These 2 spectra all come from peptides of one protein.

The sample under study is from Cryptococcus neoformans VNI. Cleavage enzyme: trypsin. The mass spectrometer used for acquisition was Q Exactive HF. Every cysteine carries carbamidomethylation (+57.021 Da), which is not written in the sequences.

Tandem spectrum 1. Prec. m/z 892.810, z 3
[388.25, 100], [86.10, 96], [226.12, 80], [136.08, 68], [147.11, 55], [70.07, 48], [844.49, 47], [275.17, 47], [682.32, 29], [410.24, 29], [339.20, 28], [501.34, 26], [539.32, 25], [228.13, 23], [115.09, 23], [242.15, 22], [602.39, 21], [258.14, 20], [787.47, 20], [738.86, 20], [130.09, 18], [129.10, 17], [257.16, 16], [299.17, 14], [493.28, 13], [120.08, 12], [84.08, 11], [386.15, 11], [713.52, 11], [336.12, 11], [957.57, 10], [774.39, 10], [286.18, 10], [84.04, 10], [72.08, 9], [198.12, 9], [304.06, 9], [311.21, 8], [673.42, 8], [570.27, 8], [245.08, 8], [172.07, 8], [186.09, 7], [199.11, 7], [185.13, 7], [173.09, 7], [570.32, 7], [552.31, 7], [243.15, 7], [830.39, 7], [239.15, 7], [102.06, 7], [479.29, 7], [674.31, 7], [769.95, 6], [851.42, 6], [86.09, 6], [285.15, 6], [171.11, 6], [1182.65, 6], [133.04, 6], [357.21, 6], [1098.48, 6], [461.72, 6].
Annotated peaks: 388.25: y3+, 86.10: immonium L/I, 226.12: internal PQ, 147.11: y1+, 70.07: immonium P, 844.49: y8+, 275.17: y2+, 682.32: b13++, 410.24: internal PQLA, 339.20: internal PQL, 501.34: y4+, 228.13: b2+, 242.15: internal QL, 602.39: y5+, 258.14: y2-NH3+, 787.47: y7+, 738.86: b14++, 130.09: y1-NH3+, 129.10: y1-H2O+, 257.16: y2-H2O+, 299.17: b3+, 84.08: immonium K-NH3, 386.15: internal CPQ, 957.57: y9+, 774.39: b15++, 286.18: internal LAT, 84.04: immonium Q-NH3, 198.12: internal PQ-CO, 673.42: y6+, 172.07: internal GN, 186.09: internal NA, 185.13: internal LA, 173.09: internal AT, 479.29: y9++, 769.95: y15++, 851.42: b17-H2O++, 285.15: internal LGN, 171.11: internal LG, 133.04: immonium C(cam), 357.21: internal LATA
Interpretation: INASGPHTSLCPQLATALGNATIIQK [high]

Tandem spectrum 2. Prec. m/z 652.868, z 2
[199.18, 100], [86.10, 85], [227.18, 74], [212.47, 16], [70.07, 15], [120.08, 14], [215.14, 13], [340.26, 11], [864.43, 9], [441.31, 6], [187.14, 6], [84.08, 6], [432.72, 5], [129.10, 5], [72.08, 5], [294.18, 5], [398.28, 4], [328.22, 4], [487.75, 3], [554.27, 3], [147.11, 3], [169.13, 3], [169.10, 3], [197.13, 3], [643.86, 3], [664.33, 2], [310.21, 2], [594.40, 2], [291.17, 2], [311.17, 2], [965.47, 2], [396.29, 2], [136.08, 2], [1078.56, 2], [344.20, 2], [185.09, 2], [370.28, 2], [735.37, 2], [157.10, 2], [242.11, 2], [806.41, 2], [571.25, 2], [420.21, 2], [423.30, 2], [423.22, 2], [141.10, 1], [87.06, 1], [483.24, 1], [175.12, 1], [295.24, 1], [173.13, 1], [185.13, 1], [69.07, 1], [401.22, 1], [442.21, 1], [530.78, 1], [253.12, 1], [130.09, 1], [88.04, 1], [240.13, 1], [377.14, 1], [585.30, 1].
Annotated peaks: 199.18: a2+, 86.10: immonium L/I, 227.18: b2+, 70.07: immonium P, 120.08: immonium F, 215.14: internal LT, 340.26: b3+, 864.43: y7+, 441.31: b4+, 187.14: internal LT-CO, 84.08: immonium K-NH3, 432.72: y7++, 129.10: y1-H2O+, 72.08: immonium V, 294.18: y2+, 328.22: internal ILT, 554.27: y4+, 147.11: y1+, 197.13: internal LT-H2O, 643.86: precursor-H2O++, 310.21: internal ILT-H2O, 311.17: internal PNV, 965.47: y8+, 1078.56: y9+, 571.25: internal PNVME, 423.30: b4-H2O+, 423.22: y3+, 87.06: immonium N, 483.24: y8++, 442.21: internal PNVM, 530.78: y9-H2O++, 130.09: y1-NH3+
Interpretation: IILTPNVMEFK [high]
Probable second peptide in the scan: KVGIPVFGPSPAAAMLEGSK, 3+, precursor 652.69. Ions: 291.17: y3+, 398.28: b4+, 420.21: y4+, 594.40: b6+, 664.33: y6+, 735.37: y7+, 806.41: y8+

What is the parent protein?
ATP-dependent (S)-NAD(P)H-hydrate dehydratase (CNAG_05097, J9VIT7).

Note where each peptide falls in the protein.
IILTPNVMEFK (165-175), INASGPHTSLCPQLATALGNATIIQK (183-208).

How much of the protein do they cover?
They account for 37 of the protein's 346 residues (11%).